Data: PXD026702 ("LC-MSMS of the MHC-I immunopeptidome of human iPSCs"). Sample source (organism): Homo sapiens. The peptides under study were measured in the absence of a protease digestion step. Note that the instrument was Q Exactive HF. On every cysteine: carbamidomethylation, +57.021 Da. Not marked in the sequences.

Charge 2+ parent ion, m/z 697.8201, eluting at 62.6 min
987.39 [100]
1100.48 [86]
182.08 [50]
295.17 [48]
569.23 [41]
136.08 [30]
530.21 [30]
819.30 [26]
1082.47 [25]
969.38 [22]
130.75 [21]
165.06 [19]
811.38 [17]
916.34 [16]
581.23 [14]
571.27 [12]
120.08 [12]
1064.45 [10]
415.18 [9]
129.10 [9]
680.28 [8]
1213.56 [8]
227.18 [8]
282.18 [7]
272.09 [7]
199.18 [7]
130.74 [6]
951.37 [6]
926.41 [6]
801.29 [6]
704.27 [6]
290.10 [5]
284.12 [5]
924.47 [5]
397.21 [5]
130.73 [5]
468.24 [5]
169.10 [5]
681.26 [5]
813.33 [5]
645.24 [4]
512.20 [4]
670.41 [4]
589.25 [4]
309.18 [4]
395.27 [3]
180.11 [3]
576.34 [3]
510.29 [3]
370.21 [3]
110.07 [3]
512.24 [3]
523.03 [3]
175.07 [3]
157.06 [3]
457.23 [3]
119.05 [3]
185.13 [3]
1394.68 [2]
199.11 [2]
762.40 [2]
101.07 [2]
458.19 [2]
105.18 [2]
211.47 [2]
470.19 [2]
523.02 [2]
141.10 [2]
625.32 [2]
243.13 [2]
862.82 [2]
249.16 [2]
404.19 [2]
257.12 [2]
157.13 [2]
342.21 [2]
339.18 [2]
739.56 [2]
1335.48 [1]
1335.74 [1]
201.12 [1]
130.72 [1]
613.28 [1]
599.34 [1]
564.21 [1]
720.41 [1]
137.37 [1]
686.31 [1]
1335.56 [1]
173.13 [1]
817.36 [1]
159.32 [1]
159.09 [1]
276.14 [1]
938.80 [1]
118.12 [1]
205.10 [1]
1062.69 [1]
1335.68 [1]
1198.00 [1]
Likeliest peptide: SSDPTTDDPALLY [secure, 99%]
Chemical formula: C60H91N13O25
Explained intensity: 62%
Bonds covered: 8 of 12
Protein match: Membrane progestin receptor alpha (PAQR7, Q86WK9)
Location: 228-240
Neutral mass: 1393.626 Da
Marked peaks: immonium Y = 136.08 | int. PA-CO = 141.10 | b2-H2O+ = 157.06 | int. AL-CO = 157.13 | int. PA = 169.10 | b2+ = 175.07 | y1+ = 182.08 | int. AL = 185.13 | int. PT = 199.11 | int. LL-CO = 199.18 | int. LL = 227.18 | b3-H2O+ = 272.09 | int. PAL = 282.18 | int. DPA = 284.12 | b3+ = 290.10 | y2+ = 295.17 | int. PALL = 395.27 | int. DPAL = 397.21 | int. DPTT = 415.18 | b5-H2O+ = 470.19 | int. PTTDD = 530.21 | y5+ = 576.34 | b6+ = 589.25 | b7+ = 704.27 | b8-H2O+ = 801.29 | b8+ = 819.30 | b10-H2O+ = 969.38 | b10+ = 987.39 | b11-H2O+ = 1082.47 | b11+ = 1100.48 | b12+ = 1213.56